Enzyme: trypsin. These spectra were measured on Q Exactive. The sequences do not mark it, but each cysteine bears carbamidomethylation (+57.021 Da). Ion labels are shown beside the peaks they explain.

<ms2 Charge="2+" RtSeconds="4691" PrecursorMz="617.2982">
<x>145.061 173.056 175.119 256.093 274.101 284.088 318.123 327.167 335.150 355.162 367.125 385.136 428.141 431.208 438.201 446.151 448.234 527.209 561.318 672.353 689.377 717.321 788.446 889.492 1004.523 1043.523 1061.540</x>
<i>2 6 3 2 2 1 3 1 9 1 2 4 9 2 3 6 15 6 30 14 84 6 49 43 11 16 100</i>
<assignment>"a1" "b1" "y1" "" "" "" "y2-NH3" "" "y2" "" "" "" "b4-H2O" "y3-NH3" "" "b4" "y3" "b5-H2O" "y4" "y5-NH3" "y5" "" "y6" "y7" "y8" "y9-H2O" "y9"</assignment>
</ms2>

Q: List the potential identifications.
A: [Carbamyl]-EGDTVQLLCR 90%

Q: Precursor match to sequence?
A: Calc. m/z 617.2982, error -0.1 ppm.

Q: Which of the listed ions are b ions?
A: b1 and b4.